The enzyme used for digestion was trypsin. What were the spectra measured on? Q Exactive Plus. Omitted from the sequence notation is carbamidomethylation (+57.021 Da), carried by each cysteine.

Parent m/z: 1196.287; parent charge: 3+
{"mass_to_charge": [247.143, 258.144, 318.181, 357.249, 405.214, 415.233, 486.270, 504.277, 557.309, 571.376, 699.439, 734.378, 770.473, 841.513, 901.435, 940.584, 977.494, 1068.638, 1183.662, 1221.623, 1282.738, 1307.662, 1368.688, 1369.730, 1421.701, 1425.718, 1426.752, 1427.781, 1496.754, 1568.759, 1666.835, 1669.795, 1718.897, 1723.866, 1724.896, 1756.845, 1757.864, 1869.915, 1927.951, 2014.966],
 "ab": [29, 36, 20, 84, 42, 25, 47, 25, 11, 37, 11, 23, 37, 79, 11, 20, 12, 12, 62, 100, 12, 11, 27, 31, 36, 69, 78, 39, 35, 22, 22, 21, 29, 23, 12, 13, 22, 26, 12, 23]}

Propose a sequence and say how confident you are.
ASVFVAYTPVRDDFTSLGSFGSVDQVAAQTILPK
ID confidence: 98%

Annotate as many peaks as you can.
ion	m/z
int(VF)	247.14
b3	258.14
int(FVA)	318.18
y3	357.25
b4	405.21
b5-H2O	486.27
b5	504.28
b6-H2O	557.31
y5	571.38
y6	699.44
y7	770.47
y8	841.51
y9	940.58
y10	1068.64
y11	1183.66
y12	1282.74
b13	1421.70
b14	1568.76
b15	1669.80
b16	1756.85
b17	1869.92

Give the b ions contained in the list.
b3, b4, b5, b13, b14, b15, b16 and b17.

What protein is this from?
PsbP C-terminal domain-containing protein (PTTT1_LOCUS47883, A0A8J9X9D9), residues 102 to 135.